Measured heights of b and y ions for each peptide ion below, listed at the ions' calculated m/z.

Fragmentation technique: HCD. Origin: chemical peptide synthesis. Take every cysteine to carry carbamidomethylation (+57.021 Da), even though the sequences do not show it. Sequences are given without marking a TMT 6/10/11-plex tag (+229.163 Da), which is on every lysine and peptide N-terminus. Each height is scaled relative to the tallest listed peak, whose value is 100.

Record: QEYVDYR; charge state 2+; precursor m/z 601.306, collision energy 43
175.119  28 y1
338.182  100 y2
358.229  14 b1
453.209  1 y3
487.271  23 b2
650.335  12 b3
715.341  2 y5
749.403  3 b4
864.430  9 b5

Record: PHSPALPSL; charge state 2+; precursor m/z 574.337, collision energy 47
110.071  7 imm. H
132.102  10 y1
219.134  40 y2
316.187  40 y3
324.687  32 b4++
327.223  4 b1
360.206  23 b5++
416.748  3 b6++
464.282  71 b2
551.314  100 b3
648.367  15 b4
719.404  54 b5
832.488  4 b6

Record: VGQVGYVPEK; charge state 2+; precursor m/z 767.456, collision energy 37
329.239  21 b1
376.276  32 y1
386.260  15 b2
505.318  4 y2
514.319  40 b3
602.371  100 y3
613.387  16 b4
670.409  26 b5
701.440  15 y4
833.472  42 b6
864.503  3 y5
921.524  13 y6
932.540  26 b7
1020.593  5 y7
1158.636  2 b9
1205.673  4 y9

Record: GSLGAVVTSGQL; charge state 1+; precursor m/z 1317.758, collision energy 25
287.192  2 b1
374.224  5 b2
487.308  18 b3
505.262  4 y5
544.329  9 b4
604.330  3 y6
615.366  32 b5
703.398  2 y7
714.435  83 b6
813.503  100 b7
831.457  2 y9
914.551  55 b8
944.541  2 y10
1001.583  36 b9
1031.573  2 y11
1058.604  18 b10
1186.663  51 b11

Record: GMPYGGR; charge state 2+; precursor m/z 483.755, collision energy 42
175.119  36 y1
232.140  3 y2
287.192  35 b1
289.162  7 y3
418.232  100 b2
452.225  4 y4
515.285  6 b3
549.278  28 y5
678.348  16 b4
680.318  4 y6
735.370  11 b5

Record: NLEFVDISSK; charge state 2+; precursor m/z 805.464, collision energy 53
344.213  100 b1
376.276  7 y1
457.297  21 b2
463.308  4 y2
550.340  5 y3
586.340  24 b3
663.424  2 y4
733.408  4 b4
947.504  3 b6

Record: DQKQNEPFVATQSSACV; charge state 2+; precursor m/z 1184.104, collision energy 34
278.117  32 y2
345.197  26 b1
349.154  5 y3
436.186  2 y4
473.256  6 b2
523.218  4 y5
651.277  2 y6
723.393  100 b8++
752.324  2 y7
772.927  79 b9++
808.446  56 b10++
823.361  1 y8
830.514  12 b3
858.970  22 b11++
922.999  15 b12++
958.572  11 b4
966.515  8 b13++
1010.031  4 b14++
1045.550  4 b15++
1072.615  18 b5
1125.565  3 b16++
1166.551  4 y11
1201.658  38 b6
1298.710  3 b7
1445.779  13 b8
1544.847  11 b9
1615.884  8 b10
1716.932  1 b11
1844.991  1 b12